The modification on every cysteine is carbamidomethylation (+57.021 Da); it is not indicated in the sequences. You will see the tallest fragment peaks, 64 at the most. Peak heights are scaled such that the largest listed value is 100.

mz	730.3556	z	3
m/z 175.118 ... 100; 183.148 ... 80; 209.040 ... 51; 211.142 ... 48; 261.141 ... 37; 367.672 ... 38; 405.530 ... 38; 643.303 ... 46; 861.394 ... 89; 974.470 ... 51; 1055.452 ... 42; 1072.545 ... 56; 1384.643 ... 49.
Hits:
* QLHAYVDSGFPLFAAMHER, probability 60%
* other, probability 40%
Peaks accounted for: 175.118 -> y1 +R; 643.303 -> y5; 861.394 -> y7 +FA; 974.470 -> y8 +L

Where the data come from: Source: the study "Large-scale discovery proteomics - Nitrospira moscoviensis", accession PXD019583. The sample originates from Nitrospira moscoviensis. Recorded for this sample: run type: fraction series; strain: M-1; genome: NZ_CP011801.1; material: cells; medium: NOB mineral salts medium with nitrite; setting: membrane bioreactor, steady state; extract: soluble protein fraction, high pH reversed-phase fractionated; fraction: high pH fraction 7. The peptides result from digestion with trypsin. What were the spectra measured on? Q Exactive.